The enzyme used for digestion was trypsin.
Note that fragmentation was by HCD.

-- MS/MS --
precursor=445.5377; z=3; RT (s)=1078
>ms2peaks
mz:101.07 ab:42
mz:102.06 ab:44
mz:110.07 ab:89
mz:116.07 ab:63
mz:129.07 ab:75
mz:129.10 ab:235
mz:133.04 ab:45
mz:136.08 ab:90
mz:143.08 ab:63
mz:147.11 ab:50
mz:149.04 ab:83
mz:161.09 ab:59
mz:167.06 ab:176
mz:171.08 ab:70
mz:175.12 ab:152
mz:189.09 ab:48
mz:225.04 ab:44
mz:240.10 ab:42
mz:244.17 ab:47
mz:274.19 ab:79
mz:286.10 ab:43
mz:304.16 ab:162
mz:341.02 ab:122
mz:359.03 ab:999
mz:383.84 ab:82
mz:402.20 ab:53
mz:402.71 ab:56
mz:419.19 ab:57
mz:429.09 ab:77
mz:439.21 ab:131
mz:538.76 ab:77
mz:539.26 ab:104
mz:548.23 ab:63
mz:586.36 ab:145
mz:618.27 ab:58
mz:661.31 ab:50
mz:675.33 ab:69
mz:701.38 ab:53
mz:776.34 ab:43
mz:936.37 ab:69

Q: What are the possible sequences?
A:
#1 VGNKC[+57.0215]DLEDER | confident, 99%

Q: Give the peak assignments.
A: immonium E 102.06, a(2) 129.10, immonium C(cam) 133.04, y(1) 175.12, y(2) 304.16, y(3) 419.19, y(4) 548.23, y(10)++ 618.27, y(5) 661.31, y(6) 776.34, y(7) 936.37